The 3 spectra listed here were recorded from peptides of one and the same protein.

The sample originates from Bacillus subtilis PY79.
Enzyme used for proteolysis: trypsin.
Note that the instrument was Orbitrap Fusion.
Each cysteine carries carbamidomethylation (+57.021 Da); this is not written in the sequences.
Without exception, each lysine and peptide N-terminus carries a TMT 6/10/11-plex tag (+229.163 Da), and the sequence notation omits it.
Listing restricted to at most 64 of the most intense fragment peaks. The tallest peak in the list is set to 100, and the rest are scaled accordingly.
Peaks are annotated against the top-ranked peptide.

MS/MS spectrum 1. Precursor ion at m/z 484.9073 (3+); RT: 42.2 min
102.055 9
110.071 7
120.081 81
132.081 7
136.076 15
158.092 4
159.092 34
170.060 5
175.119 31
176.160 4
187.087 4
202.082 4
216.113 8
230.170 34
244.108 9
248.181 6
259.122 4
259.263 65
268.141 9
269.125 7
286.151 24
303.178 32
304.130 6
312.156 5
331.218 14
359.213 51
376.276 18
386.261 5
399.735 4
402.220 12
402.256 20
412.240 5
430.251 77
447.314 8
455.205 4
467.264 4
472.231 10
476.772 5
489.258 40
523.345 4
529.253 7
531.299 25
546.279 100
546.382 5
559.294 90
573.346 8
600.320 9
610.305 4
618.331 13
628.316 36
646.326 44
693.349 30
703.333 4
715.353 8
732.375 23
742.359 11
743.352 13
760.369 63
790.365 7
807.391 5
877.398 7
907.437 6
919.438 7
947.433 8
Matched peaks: 175.119 = y1 +R; 303.178 = y2 +Q; 489.258 = y3 +W; 546.279 = y4 +G; 693.349 = y5 +F; 807.391 = y6 +N; 359.213 = b1 +E; 430.251 = b2 +A; 559.294 = b3 +E; 646.326 = b4 +S; 760.369 = b5 +N; 907.437 = b6 +F; 158.092 = y1-17; 286.151 = y2-17; 472.231 = y3-17; 529.253 = y4-17; 790.365 = y6-17; 877.398 = y7-17; 412.240 = b2-18; 628.316 = b4-18; 742.359 = b5-18; 947.433 = b7-17; 331.218 = a1; 402.256 = a2; 531.299 = a3; 618.331 = a4; 732.375 = a5; 202.082 = int(SN); 216.113 = int(GW-28); 244.108 = int(GW); 102.055 = imm. E; 120.081 = imm. F; 159.092 = imm. W; 230.170 = intact tag
Best match: EAESNFGWQR
Confidence in the match: 0.99

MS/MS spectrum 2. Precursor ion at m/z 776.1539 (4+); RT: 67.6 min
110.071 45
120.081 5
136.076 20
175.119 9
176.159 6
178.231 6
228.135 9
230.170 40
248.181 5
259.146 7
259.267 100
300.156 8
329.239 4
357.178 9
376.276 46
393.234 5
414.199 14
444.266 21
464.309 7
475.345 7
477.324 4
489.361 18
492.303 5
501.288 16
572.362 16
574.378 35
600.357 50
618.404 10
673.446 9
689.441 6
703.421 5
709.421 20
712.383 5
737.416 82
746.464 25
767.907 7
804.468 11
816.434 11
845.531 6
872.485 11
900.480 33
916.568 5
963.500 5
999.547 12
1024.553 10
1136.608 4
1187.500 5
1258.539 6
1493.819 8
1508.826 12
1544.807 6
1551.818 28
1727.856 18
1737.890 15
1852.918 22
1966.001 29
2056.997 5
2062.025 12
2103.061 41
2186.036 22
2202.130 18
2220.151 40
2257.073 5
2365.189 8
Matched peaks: 376.276 = y1 +K; 489.361 = y2 +L; 618.404 = y3 +E; 689.441 = y4 +A; 746.464 = y5 +G; 845.531 = y6 +V; 916.568 = y7 +A; 1493.819 = y11; 1737.890 = y13 +ED; 1852.918 = y14 +D; 1966.001 = y15 +L; 2103.061 = y16 +H; 2202.130 = y17 +V; 2365.189 = y18 +Y; 329.239 = b1 +V; 444.266 = b2 +D; 501.288 = b3 +G; 600.357 = b4 +V; 737.416 = b5 +H; 900.480 = b6 +Y; 999.547 = b7 +V; 1136.608 = b8 +H; 2056.997 = b15; 2186.036 = b16 +E; 2257.073 = b17 +A; 572.362 = a4; 709.421 = a5; 872.485 = a6; 228.135 = int(AVG); 300.156 = int(EAV); 357.178 = int(EAVG); 110.071 = imm. H; 136.076 = imm. Y; 230.170 = intact tag
Best match: VDGVHYVHLDEDRYEEAVGAELK
Confidence in the match: 0.99

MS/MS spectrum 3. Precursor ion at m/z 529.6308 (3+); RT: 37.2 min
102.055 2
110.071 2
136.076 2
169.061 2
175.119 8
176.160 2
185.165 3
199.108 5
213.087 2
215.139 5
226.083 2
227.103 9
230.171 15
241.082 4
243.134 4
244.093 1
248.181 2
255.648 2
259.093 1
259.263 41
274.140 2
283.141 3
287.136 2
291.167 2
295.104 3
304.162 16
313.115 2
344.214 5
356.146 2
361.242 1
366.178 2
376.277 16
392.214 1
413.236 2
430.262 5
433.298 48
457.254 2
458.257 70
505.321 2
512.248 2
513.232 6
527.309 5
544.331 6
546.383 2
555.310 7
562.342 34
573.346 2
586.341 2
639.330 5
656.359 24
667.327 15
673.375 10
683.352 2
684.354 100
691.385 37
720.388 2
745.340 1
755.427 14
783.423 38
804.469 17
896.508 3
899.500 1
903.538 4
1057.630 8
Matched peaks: 376.277 = y1 +K; 433.298 = y2 +G; 562.342 = y3 +E; 691.385 = y4 +E; 804.469 = y5 +I; 903.538 = y6 +V; 344.214 = b2 +GG; 458.257 = b3 +N; 555.310 = b4 +P; 684.354 = b5 +E; 783.423 = b6 +V; 896.508 = b7 +I; 544.331 = y3-18; 673.375 = y4-18; 667.327 = b5-17; 430.262 = a3; 656.359 = a5; 755.427 = a6; 199.108 = int(PE-28); 215.139 = int(IE-28); 227.103 = int(PE); 241.082 = int(EE-18); 243.134 = int(IE); 259.093 = int(EE); 102.055 = imm. E; 230.171 = intact tag
Best match: GGNPEVIEEGK
Confidence in the match: 0.99

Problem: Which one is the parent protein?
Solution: Spore coat protein SA (cotSA, P46915).

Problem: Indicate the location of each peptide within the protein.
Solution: VDGVHYVHLDEDRYEEAVGAELK (54-76), GGNPEVIEEGK (307-317), EAESNFGWQR (355-364).

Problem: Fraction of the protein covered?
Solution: Sequence coverage: 44/377 residues, 12%.